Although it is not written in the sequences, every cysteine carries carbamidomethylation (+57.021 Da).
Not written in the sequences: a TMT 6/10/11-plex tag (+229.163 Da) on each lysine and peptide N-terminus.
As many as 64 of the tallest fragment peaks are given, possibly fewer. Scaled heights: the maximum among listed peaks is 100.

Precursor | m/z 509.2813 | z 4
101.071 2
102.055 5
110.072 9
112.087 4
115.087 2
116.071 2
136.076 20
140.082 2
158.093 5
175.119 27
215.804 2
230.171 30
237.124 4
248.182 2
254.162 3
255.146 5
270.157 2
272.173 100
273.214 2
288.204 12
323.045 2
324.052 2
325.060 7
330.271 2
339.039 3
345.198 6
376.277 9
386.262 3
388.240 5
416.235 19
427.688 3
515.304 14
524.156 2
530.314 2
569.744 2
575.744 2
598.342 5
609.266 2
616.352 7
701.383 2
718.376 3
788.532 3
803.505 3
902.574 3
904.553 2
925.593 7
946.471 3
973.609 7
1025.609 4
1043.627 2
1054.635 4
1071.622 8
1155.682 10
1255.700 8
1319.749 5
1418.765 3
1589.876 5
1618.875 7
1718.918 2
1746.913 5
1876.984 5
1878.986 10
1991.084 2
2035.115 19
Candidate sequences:
1) KSEERPMTAEELR [0.90]
Mods: only the fixed ones; Elemental formula: C80[13C]8H150N22[15N]2O28S; Matched intensity: 23%; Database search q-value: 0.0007; Protein: Protein SPT2 homolog (SPTY2D1, Q68D10); Neutral mass: 2033.096 Da; Order not shown by the fragments: K1-E3, E4-R5, P6-M7, T8-E11
Explained peaks:
ion	m/z
imm(E)	102.055
imm(R-NH3)	112.087
y1-NH3+	158.093
y1+	175.119
tag ion	230.171
y2+	288.204
y6+	718.376
b3+	803.505
y8+	946.471
b5-NH3+	1071.622
a11+	1718.918
b11+	1746.913

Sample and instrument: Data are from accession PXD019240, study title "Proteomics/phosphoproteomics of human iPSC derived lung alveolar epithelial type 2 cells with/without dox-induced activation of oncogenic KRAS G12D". organism=Homo sapiens. The sample: strain: iPSC line with NKX2-1 GFP and SFTPC tdTomato reporters; material: iPSC-derived alveolar epithelial type 2 cells; genotype: doxycycline-inducible KRAS G12D in AAVS1; extract: whole proteome; tmt mix: doxycycline vs vehicle. Digest: trypsin. Mass spectrometer: Q Exactive HF-X. These are deconvoluted peaks, so an ion of higher charge, the precursor included, can appear at its 1+ m/z.